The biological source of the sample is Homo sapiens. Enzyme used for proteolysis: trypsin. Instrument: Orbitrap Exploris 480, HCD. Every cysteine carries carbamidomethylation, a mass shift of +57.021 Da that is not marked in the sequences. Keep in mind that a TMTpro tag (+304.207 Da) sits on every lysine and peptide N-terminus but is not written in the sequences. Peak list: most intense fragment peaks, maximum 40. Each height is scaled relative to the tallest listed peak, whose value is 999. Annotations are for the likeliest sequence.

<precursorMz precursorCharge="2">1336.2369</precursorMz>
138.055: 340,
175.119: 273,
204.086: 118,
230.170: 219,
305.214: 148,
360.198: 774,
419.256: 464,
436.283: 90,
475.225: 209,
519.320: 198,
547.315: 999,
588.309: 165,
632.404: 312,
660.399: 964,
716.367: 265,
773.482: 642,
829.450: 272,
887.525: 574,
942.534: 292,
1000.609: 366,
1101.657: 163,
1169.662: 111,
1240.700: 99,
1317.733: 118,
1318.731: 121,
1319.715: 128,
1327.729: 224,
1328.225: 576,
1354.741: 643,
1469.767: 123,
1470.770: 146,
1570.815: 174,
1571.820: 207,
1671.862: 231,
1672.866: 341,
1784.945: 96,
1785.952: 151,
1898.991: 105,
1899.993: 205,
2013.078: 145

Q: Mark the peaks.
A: y1 175.119; intact tag 305.214; y3 360.198; b1 419.256; y4 475.225; a2 519.320; b2 547.315; y5 588.309; a3 632.404; b3 660.399; y6 716.367; b4 773.482; y7 829.450; b5 887.525; y8 942.534; b6 1000.609; b7 1101.657; y10 1169.662; y11 1240.700; b9 1317.733; b9 13C 1318.731; precursor-NH3++ 1327.729; precursor-NH3++ 13C 1328.225; y12 1354.741; y13 1469.767; y13 13C 1470.770; y14 1570.815; y14 13C 1571.820; y15 1671.862; y15 13C 1672.866; y16 1784.945; y16 13C 1785.952; y17 1898.991; y17 13C 1899.993

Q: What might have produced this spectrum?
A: NQILNLTTDNANILLQIDNAR, probability 99%

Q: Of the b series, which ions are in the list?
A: b1, b2, b3, b4, b5, b6, b7 and b9.